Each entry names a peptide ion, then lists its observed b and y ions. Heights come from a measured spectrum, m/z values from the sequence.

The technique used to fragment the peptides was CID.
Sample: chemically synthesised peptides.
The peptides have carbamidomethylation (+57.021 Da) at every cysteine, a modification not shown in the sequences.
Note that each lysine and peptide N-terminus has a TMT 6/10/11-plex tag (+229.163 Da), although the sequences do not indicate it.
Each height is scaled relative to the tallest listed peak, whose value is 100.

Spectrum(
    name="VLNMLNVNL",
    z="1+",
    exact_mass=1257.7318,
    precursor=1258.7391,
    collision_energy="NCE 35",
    peaks={442.323: (6, "b2+"), 556.366: (16, "b3+"), 572.340: (1, "y5+"), 687.406: (24, "b4+"), 800.490: (35, "b5+"), 817.424: (1, "y7+"), 914.533: (67, "b6+"), 930.508: (1, "y8+"), 1013.602: (100, "b7+"), 1127.644: (46, "b8+")}
)

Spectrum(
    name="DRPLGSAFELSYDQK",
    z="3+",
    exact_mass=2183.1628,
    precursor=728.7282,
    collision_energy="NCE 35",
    peaks={251.153: (2, "b2++"), 345.197: (7, "b1+"), 376.276: (17, "y1+"), 384.732: (2, "b5++"), 391.716: (3, "y4++"), 428.248: (3, "b6++"), 463.766: (3, "b7++"), 491.774: (1, "y6++"), 501.298: (3, "b2+"), 504.334: (44, "y2+"), 537.301: (19, "b8++"), 601.822: (88, "b9++"), 619.361: (27, "y3+"), 629.829: (1, "y8++"), 658.364: (49, "b10++"), 665.348: (2, "y9++"), 701.880: (59, "b11++"), 708.864: (3, "y10++"), 711.435: (6, "b4+"), 768.457: (2, "b5+"), 782.425: (24, "y4+"), 783.412: (24, "b12++"), 793.917: (1, "y12++"), 840.925: (100, "b13++"), 842.443: (23, "y13++"), 855.489: (2, "b6+"), 869.457: (32, "y5+"), 904.954: (14, "b14++"), 920.494: (5, "y14++"), 926.526: (5, "b7+"), 982.541: (14, "y6+"), 1073.594: (2, "b8+"), 1111.583: (3, "y7+"), 1202.637: (11, "b9+"), 1315.721: (4, "b10+"), 1402.753: (1, "b11+")}
)

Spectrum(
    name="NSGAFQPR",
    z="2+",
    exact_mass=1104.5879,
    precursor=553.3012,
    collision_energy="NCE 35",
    peaks={175.119: (9, "y1+"), 272.172: (16, "y2+"), 344.213: (21, "b1+"), 381.698: (2, "y7++"), 400.230: (4, "y3+"), 431.245: (13, "b2+"), 488.267: (18, "b3+"), 547.299: (7, "y4+"), 559.304: (33, "b4+"), 618.336: (7, "y5+"), 675.357: (25, "y6+"), 706.372: (38, "b5+"), 762.389: (34, "y7+"), 834.431: (100, "b6+"), 931.484: (9, "b7+")}
)

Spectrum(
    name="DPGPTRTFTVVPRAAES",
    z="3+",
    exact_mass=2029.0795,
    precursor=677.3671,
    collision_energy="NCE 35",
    peaks={345.197: (21, "b1+"), 630.321: (2, "y6+"), 651.356: (1, "b10++"), 700.890: (3, "b11++"), 729.389: (1, "y7+"), 828.457: (1, "y8+"), 843.452: (100, "y16++"), 929.505: (1, "y9+"), 1177.621: (1, "y11+")}
)

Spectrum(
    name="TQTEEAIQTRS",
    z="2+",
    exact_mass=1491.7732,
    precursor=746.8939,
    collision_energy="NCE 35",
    peaks={331.218: (13, "b1+"), 363.199: (4, "y3+"), 459.276: (15, "b2+"), 491.257: (13, "y4+"), 517.759: (2, "y9++"), 560.324: (9, "b3+"), 604.341: (7, "y5+"), 675.378: (50, "y6+"), 689.367: (37, "b4+"), 694.373: (100, "b10++"), 804.421: (28, "y7+"), 818.409: (54, "b5+"), 889.446: (52, "b6+"), 933.464: (13, "y8+"), 1002.531: (48, "b7+"), 1034.511: (20, "y9+"), 1130.589: (20, "b8+"), 1162.570: (15, "y10+"), 1231.637: (4, "b9+")}
)

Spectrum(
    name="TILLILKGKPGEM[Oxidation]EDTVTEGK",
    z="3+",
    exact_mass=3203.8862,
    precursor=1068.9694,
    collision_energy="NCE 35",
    peaks={376.276: (12, "y1+"), 433.297: (12, "y2+"), 444.302: (6, "b2+"), 557.386: (12, "b3+"), 627.452: (6, "b7++"), 663.387: (12, "y4+"), 670.470: (24, "b4+"), 762.456: (12, "y5+"), 769.366: (6, "y12++"), 783.554: (18, "b5+"), 834.591: (100, "b9++"), 863.504: (29, "y6+"), 883.118: (6, "b10++"), 896.638: (18, "b6+"), 911.628: (12, "b11++"), 947.995: (12, "y13++"), 976.150: (24, "b12++"), 978.531: (12, "y7+"), 1049.667: (18, "b13++"), 1114.189: (6, "b14++"), 1155.135: (6, "y15++"), 1171.702: (35, "b15++"), 1211.677: (18, "y16++"), 1253.896: (24, "b7+"), 1254.609: (12, "y9+"), 1268.219: (12, "y17++"), 1271.760: (12, "b17++"), 1310.918: (6, "b8+"), 1322.284: (6, "b18++"), 1324.761: (12, "y18++"), 1386.805: (18, "b19++"), 1415.316: (6, "b20++"), 1437.845: (6, "y20++"), 1537.725: (29, "y12+"), 1668.175: (12, "b9+")}
)

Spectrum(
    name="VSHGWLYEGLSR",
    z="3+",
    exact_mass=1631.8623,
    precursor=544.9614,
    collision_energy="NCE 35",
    peaks={175.119: (1, "y1+"), 216.632: (2, "y4++"), 262.151: (3, "y2+"), 277.168: (13, "b3++"), 305.679: (13, "b4++"), 329.239: (2, "b1+"), 362.685: (2, "y6++"), 375.235: (5, "y3+"), 398.719: (100, "b5++"), 416.271: (6, "b2+"), 419.227: (1, "y7++"), 432.257: (30, "y4+"), 455.261: (90, "b6++"), 512.267: (2, "y8++"), 536.792: (13, "b7++"), 553.330: (11, "b3+"), 561.299: (31, "y5+"), 601.314: (22, "b8++"), 609.307: (3, "y10++"), 610.351: (24, "b4+"), 629.825: (9, "b9++"), 686.367: (3, "b10++"), 724.362: (84, "y6+"), 729.883: (2, "b11++"), 796.430: (6, "b5+"), 837.446: (41, "y7+"), 909.514: (3, "b6+"), 1023.526: (4, "y8+"), 1080.547: (4, "y9+")}
)

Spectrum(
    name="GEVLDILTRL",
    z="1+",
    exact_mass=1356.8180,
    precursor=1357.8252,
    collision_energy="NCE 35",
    peaks={416.234: (5, "b2+"), 502.335: (15, "y4+"), 515.303: (6, "b3+"), 615.419: (100, "y5+"), 628.387: (8, "b4+"), 730.446: (8, "y6+"), 743.414: (55, "b5+"), 843.530: (2, "y7+"), 856.498: (28, "b6+"), 942.598: (30, "y8+"), 969.582: (23, "b7+"), 1070.630: (11, "b8+"), 1071.641: (3, "y9+"), 1226.731: (58, "b9+")}
)

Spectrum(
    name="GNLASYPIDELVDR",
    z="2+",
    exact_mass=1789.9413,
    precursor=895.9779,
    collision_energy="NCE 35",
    peaks={287.192: (3, "b1+"), 389.214: (2, "y3+"), 401.235: (17, "b2+"), 502.298: (20, "y4+"), 514.319: (25, "b3+"), 585.356: (34, "b4+"), 603.804: (2, "y10++"), 631.341: (100, "y5+"), 672.388: (29, "b5+"), 746.368: (5, "y6+"), 835.451: (65, "b6+"), 859.452: (2, "y7+"), 932.504: (2, "b7+"), 956.505: (49, "y8+"), 1045.588: (13, "b8+"), 1119.568: (17, "y9+"), 1160.615: (97, "b9+"), 1206.600: (36, "y10+"), 1277.637: (28, "y11+"), 1289.657: (20, "b10+"), 1390.721: (7, "y12+"), 1402.742: (7, "b11+"), 1501.810: (6, "b12+"), 1504.764: (5, "y13+"), 1616.837: (48, "b13+")}
)